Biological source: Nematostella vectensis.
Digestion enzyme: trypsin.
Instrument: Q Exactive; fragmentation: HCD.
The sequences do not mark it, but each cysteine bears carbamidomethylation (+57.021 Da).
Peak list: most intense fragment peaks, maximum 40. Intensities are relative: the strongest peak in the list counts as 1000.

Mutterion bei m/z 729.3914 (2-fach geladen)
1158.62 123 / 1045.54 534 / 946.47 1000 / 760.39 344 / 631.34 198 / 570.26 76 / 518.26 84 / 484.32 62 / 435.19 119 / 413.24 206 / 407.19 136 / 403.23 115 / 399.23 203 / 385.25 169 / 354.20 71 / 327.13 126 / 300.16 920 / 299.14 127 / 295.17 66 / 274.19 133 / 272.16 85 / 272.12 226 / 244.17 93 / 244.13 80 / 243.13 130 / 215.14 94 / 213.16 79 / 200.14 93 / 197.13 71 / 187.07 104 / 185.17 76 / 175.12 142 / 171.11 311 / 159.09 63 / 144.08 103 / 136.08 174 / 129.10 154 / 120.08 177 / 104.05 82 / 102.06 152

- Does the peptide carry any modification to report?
  None.

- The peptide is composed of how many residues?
  Number of residues: 12.

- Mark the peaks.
  175.12 = y1 | 274.19 = y2 | 403.23 = y3 | 518.26 = y4 | 631.34 = y5 | 760.39 = y6 | 946.47 = y7 | 1045.54 = y8 | 1158.62 = y9 | 171.11 = b2 | 300.16 = b3 | 413.24 = b4 | 272.16 = a3 | 385.25 = a4 | 185.17 = int IV-CO | 187.07 = int GE | 213.16 = int IV | 215.14 = int EI-CO | 243.13 = int EI | 399.23 = int GEIV | 102.06 = imm(E) | 159.09 = imm(W)

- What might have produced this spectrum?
  LGEIVWELDEVR 0.99

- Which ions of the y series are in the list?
  y1, y2, y3, y4, y5, y6, y7, y8 and y9.